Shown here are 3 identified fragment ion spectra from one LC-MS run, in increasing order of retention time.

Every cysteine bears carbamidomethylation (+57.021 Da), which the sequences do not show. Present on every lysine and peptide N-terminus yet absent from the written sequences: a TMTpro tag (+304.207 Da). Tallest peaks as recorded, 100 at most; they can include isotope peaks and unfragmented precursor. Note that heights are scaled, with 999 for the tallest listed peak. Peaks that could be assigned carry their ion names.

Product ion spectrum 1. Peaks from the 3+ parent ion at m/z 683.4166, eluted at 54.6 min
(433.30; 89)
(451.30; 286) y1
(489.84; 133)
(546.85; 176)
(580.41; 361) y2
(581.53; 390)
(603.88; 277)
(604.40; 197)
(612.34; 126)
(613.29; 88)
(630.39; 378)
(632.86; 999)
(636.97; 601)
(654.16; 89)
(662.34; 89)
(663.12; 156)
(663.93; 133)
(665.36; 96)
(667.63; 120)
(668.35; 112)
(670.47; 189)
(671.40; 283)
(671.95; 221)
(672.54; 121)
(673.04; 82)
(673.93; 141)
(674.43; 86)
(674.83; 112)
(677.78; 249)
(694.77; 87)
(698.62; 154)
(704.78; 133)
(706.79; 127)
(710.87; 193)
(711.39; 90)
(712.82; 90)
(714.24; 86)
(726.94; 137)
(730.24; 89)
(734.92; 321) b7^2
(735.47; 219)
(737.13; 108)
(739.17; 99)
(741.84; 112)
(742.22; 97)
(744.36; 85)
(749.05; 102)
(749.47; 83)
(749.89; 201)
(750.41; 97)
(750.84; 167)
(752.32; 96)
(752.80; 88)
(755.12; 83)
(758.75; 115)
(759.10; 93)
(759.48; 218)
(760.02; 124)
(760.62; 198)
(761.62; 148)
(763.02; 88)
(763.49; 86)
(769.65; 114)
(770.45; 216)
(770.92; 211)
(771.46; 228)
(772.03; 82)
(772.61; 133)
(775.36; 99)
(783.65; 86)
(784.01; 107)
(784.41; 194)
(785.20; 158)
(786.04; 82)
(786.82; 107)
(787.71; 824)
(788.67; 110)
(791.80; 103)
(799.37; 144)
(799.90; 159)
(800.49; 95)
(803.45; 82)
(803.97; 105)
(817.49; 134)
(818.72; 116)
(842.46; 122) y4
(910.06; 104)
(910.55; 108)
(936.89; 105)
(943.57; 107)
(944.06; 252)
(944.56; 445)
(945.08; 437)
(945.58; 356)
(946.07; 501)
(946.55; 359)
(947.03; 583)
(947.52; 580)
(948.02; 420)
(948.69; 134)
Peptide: KQINNYVEK [90%]
Cleavages seen: 3 of 8 | Observed mass: 2047.228 Da

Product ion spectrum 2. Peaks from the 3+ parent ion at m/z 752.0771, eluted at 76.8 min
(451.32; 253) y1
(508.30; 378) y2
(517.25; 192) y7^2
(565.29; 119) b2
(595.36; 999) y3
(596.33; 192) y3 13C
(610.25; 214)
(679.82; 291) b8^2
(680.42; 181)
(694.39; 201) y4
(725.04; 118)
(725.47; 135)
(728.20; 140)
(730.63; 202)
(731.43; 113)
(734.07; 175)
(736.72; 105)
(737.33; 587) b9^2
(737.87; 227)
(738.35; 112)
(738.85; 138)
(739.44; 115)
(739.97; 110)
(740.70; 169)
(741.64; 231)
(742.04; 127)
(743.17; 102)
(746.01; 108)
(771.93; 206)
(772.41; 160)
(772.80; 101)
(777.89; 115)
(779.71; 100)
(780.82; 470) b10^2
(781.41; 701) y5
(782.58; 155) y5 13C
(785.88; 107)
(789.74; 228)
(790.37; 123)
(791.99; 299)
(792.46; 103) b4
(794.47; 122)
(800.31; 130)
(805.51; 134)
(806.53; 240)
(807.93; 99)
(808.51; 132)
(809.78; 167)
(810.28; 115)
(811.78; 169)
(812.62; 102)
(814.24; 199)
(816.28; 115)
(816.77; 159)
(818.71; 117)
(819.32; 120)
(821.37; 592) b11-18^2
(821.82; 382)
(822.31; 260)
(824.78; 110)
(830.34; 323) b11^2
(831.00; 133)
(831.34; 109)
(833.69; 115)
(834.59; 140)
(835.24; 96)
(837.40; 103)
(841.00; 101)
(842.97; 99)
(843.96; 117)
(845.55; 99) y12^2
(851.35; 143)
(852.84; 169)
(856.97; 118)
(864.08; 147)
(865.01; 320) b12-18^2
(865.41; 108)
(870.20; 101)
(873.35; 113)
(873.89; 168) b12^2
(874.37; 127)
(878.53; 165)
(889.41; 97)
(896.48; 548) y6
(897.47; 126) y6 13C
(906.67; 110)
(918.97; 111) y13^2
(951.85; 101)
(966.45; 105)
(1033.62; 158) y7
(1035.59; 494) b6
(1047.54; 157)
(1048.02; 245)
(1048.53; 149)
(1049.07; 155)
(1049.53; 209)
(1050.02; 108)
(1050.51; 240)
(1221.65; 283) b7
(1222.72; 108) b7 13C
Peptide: IFINNEWHDSVSGK [99%]
Cleavages seen: 11 of 13 | Observed mass: 2253.209 Da

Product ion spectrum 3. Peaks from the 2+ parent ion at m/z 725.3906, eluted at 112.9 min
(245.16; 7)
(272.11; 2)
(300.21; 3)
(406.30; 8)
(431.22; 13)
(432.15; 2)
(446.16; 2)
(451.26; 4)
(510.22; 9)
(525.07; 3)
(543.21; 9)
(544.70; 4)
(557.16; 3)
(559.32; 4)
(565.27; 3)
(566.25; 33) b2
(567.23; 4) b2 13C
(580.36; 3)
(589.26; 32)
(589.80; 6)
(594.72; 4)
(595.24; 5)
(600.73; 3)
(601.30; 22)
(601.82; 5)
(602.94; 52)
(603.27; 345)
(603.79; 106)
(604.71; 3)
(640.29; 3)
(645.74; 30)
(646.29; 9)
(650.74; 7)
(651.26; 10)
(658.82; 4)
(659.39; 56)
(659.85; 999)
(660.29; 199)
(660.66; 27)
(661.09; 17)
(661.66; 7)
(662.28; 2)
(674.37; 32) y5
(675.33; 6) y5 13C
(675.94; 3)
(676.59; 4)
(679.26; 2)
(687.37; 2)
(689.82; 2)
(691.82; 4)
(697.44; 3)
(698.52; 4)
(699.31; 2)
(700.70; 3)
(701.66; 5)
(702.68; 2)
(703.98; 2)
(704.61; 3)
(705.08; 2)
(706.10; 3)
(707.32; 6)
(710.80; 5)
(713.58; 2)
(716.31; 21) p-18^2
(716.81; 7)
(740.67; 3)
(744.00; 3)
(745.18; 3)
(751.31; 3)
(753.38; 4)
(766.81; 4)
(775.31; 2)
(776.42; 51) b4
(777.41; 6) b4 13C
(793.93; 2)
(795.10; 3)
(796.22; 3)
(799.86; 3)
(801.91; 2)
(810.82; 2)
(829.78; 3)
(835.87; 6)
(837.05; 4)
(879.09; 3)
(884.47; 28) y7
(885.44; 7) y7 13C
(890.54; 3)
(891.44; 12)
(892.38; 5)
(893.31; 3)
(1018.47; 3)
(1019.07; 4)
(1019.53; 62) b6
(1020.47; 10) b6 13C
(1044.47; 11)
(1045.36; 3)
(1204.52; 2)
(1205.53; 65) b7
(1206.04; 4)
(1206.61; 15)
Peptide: TCPIDQWIL [90%]
Cleavages seen: 4 of 8 | Observed mass: 1448.767 Da

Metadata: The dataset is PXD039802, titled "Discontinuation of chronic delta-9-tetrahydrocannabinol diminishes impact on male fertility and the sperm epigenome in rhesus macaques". Taxon: Macaca mulatta. The sample: run type: fraction series; material: seminal fluid; mixed conditions: pre-THC, moderate THC, heavy THC and post-discontinuation samples plus pooled reference. Proteolysis: trypsin. Acquired on Orbitrap Fusion. Fragment masses are of low resolution, good to about 0.5 m/z.